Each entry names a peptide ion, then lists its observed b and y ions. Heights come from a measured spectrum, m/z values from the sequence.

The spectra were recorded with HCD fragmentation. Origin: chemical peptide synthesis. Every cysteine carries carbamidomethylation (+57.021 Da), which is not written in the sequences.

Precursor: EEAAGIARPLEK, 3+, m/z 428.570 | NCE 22
147.11 | 3 y1
259.09 | 3 b2
321.70 | 2 y5^2+
357.22 | 17 y6^2+
413.76 | 9 y7^2+
442.27 | 99 y8^2+
477.79 | 66 y9^2+
486.29 | 4 y4
513.31 | 100 y10^2+
577.83 | 4 y11^2+
713.43 | 3 y6
883.54 | 1 y8

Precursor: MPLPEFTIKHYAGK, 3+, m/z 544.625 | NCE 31
147.11 | 26 y1
204.13 | 8 y2
229.10 | 36 b2
275.17 | 4 y3
288.15 | 2 y5^2+
342.18 | 22 b3
408.74 | 5 y7^2+
438.23 | 5 y4
439.24 | 6 b4
459.26 | 43 y8^2+
532.80 | 78 y9^2+
575.29 | 10 y5
597.32 | 84 y10^2+
597.82 | 3 b10^2+
645.85 | 100 y11^2+
702.39 | 87 y12^2+
703.39 | 10 y6
750.91 | 48 y13^2+
816.47 | 4 y7
917.52 | 6 y8
1064.59 | 8 y9
1193.63 | 1 y10
1290.68 | 7 y11

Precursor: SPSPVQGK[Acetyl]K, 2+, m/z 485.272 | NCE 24
147.11 | 13 y1
185.09 | 58 b2
272.12 | 35 b3
301.19 | 2 y5^2+
317.22 | 2 y2
349.71 | 28 y6^2+
369.18 | 2 b4
374.24 | 14 y3
393.23 | 84 y7^2+
412.22 | 3 b8^2+
441.76 | 63 y8^2+
468.25 | 5 b5
502.30 | 18 y4
596.30 | 4 b6
601.37 | 10 y5
698.42 | 100 y6
785.45 | 62 y7
882.50 | 2 y8

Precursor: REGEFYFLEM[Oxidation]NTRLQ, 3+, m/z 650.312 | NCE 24
147.08 | 23 y1
260.16 | 10 y2
389.70 | 6 y6^2+
391.68 | 14 b6^2+
416.26 | 13 y3
454.22 | 9 y7^2+
465.21 | 41 b7^2+
472.22 | 7 b4
510.76 | 14 y8^2+
517.31 | 15 y4
521.75 | 24 b8^2+
584.29 | 6 y9^2+
586.27 | 18 b9^2+
619.28 | 33 b5
631.35 | 28 y5
659.79 | 9 b10^2+
716.81 | 3 b11^2+
767.34 | 9 b12^2+
778.39 | 38 y6
782.35 | 89 b6
845.39 | 65 b13^2+
901.93 | 62 b14^2+
907.43 | 47 y7
929.42 | 100 b7
1020.51 | 17 y8
1042.50 | 31 b8
1167.58 | 4 y9
1171.54 | 13 b9

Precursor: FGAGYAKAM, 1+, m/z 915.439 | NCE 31
205.10 | 12 b2
221.10 | 14 y2
276.13 | 20 b3
333.16 | 34 b4
349.19 | 88 y3
420.23 | 41 y4
496.22 | 45 b5
567.26 | 50 b6
583.29 | 11 y5
640.31 | 12 y6
695.35 | 33 b7
711.35 | 11 y7
766.39 | 100 b8
768.37 | 6 y8

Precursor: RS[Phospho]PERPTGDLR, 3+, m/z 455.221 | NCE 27
175.12 | 8 y1
288.20 | 100 y2
324.11 | 21 b2
329.68 | 2 y6^2+
353.66 | 18 b5^2+
407.73 | 3 y7^2+
460.25 | 1 y4
520.78 | 33 y9^2+
538.73 | 79 b9^2+
550.20 | 3 b4
561.30 | 2 y5
595.27 | 7 b10^2+
604.28 | 2 y10^2+
658.35 | 16 y6

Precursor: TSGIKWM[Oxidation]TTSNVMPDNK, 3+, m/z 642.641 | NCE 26
147.11 | 3 y1
189.09 | 33 b2
246.11 | 6 b3
261.16 | 23 y2
359.19 | 8 b4
376.18 | 3 y3
410.70 | 8 b7^2+
452.71 | 2 y8^2+
461.23 | 3 b8^2+
473.24 | 100 y4
487.29 | 2 b5
604.28 | 74 y5
612.29 | 17 b11^2+
661.82 | 38 b12^2+
703.34 | 23 y6
784.37 | 14 y13^2+
817.39 | 27 y7
820.40 | 11 b7
869.42 | 47 y15^2+
904.42 | 50 y8
912.93 | 12 y16^2+
921.45 | 9 b8
1005.47 | 11 y9
1022.50 | 8 b9
1106.51 | 8 y10
1223.57 | 3 b11

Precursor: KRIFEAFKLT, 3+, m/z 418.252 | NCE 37
120.07 | 100 y1
233.15 | 11 y2
273.18 | 4 b4^2+
285.20 | 22 b2
337.70 | 4 b5^2+
361.24 | 26 y3
373.22 | 7 b6^2+
398.29 | 11 b3
508.31 | 11 y4
545.36 | 15 b4
567.35 | 7 b9^2+
674.40 | 33 b5
745.44 | 41 b6
892.50 | 44 b7
1020.60 | 7 b8

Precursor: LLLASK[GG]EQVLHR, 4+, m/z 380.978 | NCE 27
156.59 | 3 y2^2+
175.12 | 27 y1
213.13 | 6 y3^2+
227.18 | 53 b2
262.67 | 3 y4^2+
312.18 | 50 y2
326.70 | 3 y5^2+
340.26 | 4 b3
370.87 | 4 y8^3+
391.22 | 6 y6^2+
394.55 | 9 y9^3+
411.30 | 1 b4
425.26 | 75 y3
432.25 | 14 y10^3+
499.29 | 7 b8^2+
512.29 | 19 y7^2+
524.33 | 33 y4
555.80 | 69 y8^2+
591.32 | 100 y9^2+
647.86 | 17 y10^2+
652.39 | 21 y5
781.43 | 31 y6